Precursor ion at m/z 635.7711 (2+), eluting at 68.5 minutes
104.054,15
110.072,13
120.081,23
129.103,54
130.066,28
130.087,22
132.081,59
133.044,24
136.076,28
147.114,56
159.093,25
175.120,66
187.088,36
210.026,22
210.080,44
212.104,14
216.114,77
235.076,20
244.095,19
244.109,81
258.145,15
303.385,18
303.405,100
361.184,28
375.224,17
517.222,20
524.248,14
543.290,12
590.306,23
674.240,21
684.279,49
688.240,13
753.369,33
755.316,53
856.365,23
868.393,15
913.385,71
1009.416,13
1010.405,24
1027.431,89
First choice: GWNGTAC(cam)YADR
Confidence: high, 99%
Mods: carbamidomethylation on C7
Molecular formula: C53H75N17O18S
Monoisotopic mass: 1269.5197 Da
Precursor mass error: +6.3 ppm
Intensity explained: 48%
Measured neutral mass: 1269.528 Da
Termini: one end was not made by the enzyme
Stretches of unproven order: G1-W2, A9-D10
Identified fragments: 175.120 is y1, 361.184 is y3, 524.248 is y4, 684.279 is y5, 755.316 is y6, 856.365 is y7, 913.385 is y8, 1027.431 is y9, 244.109 is b2, 1009.416 is y9-H2O, 1010.405 is y9-NH3, 216.114 is a2, 133.044 is immonium C(cam), 136.076 is immonium Y, 159.093 is immonium W

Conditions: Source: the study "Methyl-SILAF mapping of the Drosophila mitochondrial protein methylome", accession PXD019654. The sample material stems from Drosophila melanogaster. Protein cleavage by trypsin. Fragment ions were generated by HCD.